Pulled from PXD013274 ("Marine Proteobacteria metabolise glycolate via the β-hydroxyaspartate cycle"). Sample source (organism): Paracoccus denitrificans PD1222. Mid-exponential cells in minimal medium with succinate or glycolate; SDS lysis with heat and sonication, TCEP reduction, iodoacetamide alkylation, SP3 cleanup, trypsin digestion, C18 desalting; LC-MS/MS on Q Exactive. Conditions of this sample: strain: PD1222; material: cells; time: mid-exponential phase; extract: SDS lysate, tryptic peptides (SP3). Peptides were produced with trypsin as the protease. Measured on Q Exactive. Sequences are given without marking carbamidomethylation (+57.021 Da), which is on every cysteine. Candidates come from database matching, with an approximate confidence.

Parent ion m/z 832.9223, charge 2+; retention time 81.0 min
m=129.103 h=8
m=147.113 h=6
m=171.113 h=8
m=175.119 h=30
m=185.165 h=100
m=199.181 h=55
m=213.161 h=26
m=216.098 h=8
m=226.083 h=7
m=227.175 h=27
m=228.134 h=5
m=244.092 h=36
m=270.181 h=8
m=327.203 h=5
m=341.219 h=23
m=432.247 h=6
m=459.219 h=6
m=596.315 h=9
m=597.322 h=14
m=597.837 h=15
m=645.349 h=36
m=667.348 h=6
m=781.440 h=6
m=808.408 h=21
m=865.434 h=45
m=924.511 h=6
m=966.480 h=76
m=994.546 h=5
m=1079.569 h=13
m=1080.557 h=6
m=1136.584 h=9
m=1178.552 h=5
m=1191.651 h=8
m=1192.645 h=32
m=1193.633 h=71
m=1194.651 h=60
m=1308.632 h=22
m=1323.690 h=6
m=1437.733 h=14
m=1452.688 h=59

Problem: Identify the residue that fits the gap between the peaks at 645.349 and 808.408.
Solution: Taking the difference yields 163.059, in agreement with tyrosine (Y), residue mass 163.063.

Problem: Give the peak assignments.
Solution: 171.11 = int. IG, 175.12 = y1, 185.17 = a2, 213.16 = b2, 228.13 = int. GGL, 270.18 = b3, 645.35 = y6, 808.41 = y7, 865.43 = y8, 966.48 = y9, 1079.57 = y10, 1136.58 = y11, 1308.63 = y13, 1452.69 = y15

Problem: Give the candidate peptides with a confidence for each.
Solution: VIGSDGGLTGYGGGLWR 99%

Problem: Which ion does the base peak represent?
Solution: m/z 185.165: a2, the first 2 residues (VI), charge 1+, minus CO.

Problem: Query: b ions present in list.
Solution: b2 and b3.